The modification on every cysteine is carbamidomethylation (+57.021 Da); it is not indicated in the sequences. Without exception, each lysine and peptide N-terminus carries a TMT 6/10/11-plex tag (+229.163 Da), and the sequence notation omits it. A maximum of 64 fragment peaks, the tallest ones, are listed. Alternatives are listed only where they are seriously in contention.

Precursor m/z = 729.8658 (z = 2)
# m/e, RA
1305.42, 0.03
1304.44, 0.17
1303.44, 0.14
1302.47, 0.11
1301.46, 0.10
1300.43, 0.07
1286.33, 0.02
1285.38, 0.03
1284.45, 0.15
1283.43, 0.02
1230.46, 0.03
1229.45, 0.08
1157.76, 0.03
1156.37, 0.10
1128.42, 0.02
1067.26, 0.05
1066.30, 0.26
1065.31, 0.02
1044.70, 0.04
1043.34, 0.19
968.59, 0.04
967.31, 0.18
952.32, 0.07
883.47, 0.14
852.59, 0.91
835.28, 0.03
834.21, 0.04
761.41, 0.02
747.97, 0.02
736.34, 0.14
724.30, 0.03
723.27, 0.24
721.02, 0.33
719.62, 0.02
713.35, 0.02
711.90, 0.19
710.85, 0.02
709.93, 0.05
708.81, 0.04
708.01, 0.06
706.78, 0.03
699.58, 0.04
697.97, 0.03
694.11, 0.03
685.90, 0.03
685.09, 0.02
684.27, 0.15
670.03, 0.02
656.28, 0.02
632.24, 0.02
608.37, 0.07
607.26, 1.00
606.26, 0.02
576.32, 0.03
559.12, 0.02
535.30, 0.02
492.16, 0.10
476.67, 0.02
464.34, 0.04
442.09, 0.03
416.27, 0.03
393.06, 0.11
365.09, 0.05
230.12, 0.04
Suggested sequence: YVDEFCLQR (0.99)
Calculated monoisotopic mass: 1457.7176 Da
From protein: Uncharacterized protein YOL098C (YOL098C, Q12496)
Residues: 947-955
Species: Saccharomyces cerevisiae
Precursor neutral mass: 1457.717 Da
Residues whose order the peaks leave open: none
Ion assignments:
| m/z | ion |
|---|---|
| 607.26 | b3 |
| 852.59 | y6 |
| 721.02 | parent-18(2+) |
| 1066.30 | y8 |
| 723.27 | y5 |
| 1043.34 | b6 |
| 967.31 | y7 |
| 1284.45 | b8 |
| 883.47 | b5 |
| 736.34 | b4 |
| 393.06 | b1 |
| 1156.37 | b7 |
| 492.16 | b2 |
| 608.37 | b3 iso1 |
| 365.09 | a1 |
| 1067.26 | y8 iso1 |
| 464.34 | a2 |
| 834.21 | y6-18 |
| 1285.38 | b8 iso1 |
| 576.32 | y4 |
| 724.30 | y5 iso1 |
| 416.27 | y3 |
| 559.12 | y4-17 |

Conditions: The sample under study is from Saccharomyces cerevisiae. Yeast proteome changes during the heat shock response were quantified with TMT 2-plex labelling to assess the precision of peptide-level quantitation using multinotch MS3. Each labelled mix combines two conditions, was fractionated by basic-pH reversed-phase chromatography, and was analysed as a series of fractions; three such experiments were run. Recorded for this sample: run type: fraction series; method: TMT 2-plex, multinotch SPS-MS3, Orbitrap Fusion; fraction: fraction 14. Expect fragment mass errors of up to 0.5 m/z.